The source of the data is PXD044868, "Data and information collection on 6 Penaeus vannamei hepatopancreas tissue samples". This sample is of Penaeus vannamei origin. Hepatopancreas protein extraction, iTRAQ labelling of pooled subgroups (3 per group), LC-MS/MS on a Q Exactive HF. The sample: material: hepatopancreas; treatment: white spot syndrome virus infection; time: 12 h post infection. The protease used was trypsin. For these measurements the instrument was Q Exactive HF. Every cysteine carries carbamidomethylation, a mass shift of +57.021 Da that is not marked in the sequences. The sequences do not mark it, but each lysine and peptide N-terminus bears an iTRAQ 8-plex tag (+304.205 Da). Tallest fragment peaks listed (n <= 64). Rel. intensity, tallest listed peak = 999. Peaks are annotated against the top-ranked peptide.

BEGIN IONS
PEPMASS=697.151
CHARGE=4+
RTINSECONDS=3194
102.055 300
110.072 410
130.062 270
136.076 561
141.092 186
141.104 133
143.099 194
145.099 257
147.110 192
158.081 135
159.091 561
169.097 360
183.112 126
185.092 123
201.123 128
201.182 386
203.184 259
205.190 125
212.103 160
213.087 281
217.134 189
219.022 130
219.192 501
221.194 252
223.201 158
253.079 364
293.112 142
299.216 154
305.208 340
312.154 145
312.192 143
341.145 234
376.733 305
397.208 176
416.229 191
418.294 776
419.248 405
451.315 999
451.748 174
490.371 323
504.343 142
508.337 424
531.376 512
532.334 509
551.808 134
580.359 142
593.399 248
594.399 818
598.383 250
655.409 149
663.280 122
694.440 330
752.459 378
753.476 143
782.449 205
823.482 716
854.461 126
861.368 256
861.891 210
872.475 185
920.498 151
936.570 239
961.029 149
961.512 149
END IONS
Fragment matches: E immonium = 102.055 | H immonium = 110.072 | int PNE = 341.145 | y4^2+ = 376.733 | b1 = 419.248 | y1 = 451.315 | a2 = 504.343 | y2 = 508.337 | b2 = 532.334 | y3 = 655.409 | y4 = 752.459 | b5-H2O = 854.461 | b5 = 872.475 | b15^2+ = 961.029
Proposed peptide: NIPNEVTEAEIVHLGIPFGK [highly likely]
Modifications: only the fixed ones
Bonds covered: 8 of 19
Organism: Penaeus vannamei
Residues the ladder does not order: P3-E5, V6-G15